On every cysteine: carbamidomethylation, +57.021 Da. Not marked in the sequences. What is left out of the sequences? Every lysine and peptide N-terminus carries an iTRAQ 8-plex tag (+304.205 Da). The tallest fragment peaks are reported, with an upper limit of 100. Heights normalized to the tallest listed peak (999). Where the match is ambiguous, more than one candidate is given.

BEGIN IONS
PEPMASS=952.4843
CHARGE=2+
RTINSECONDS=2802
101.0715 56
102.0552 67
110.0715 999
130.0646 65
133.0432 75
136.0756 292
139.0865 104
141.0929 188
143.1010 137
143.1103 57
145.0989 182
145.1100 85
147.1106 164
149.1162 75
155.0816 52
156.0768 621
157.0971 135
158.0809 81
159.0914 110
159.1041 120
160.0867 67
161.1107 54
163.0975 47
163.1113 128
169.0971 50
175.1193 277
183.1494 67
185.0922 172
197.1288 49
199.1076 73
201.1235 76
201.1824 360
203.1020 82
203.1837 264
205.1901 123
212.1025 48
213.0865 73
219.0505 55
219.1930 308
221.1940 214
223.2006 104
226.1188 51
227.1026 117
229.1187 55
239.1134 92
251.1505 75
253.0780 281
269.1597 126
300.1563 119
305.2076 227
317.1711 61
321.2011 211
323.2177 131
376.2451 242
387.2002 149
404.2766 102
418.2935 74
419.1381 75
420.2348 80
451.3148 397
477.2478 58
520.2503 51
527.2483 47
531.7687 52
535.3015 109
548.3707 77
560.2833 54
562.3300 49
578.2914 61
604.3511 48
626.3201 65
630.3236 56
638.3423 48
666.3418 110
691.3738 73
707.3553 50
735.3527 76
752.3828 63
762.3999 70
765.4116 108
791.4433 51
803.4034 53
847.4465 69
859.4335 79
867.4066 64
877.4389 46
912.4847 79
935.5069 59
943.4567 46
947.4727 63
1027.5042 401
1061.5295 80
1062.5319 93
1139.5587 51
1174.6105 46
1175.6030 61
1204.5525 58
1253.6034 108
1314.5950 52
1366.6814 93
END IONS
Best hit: TEMVFDPELHTPSP
Match confidence: 90%
Elemental formula: C78[13C]7H130N19[15N]O27S | Calculated mass: 1902.9340 Da | Backbone bonds with an ion: 10 of 13 | From protein: Uncharacterized protein (C7M84_016195, A0A423SNP5) | Taxon: Penaeus vannamei | Neutral mass: 1902.954 Da | Cleavage: one end was not made by the enzyme | Residues whose order the peaks leave open: T1-E2, P7-E8, S13-P14
Peak assignments:
ion	m/z
y2	203.1020
y3	300.1563
y8	877.4389
b2	535.3015
b3	666.3418
b4	765.4116
b5	912.4847
b6	1027.5042
b8	1253.6034
b9	1366.6814
b10²⁺	752.3828
y2-H2O	185.0922
y5-H2O	520.2503
y8-H2O	859.4335
a3	638.3423
precursor-H2O²⁺	943.4567
PELH internal	477.2478
PELHT internal	578.2914
E immonium	102.0552
H immonium	110.0715

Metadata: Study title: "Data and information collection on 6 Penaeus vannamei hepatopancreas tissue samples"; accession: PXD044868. The sample was sourced from Penaeus vannamei. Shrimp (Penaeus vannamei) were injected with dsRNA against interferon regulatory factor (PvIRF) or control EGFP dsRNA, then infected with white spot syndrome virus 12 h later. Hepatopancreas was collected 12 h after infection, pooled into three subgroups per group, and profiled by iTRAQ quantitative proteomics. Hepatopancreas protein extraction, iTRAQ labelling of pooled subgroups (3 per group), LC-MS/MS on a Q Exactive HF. Sample conditions: material: hepatopancreas; treatment: white spot syndrome virus infection; time: 12 h post infection. Peptides were produced with trypsin as the protease. Note that the instrument was Q Exactive HF.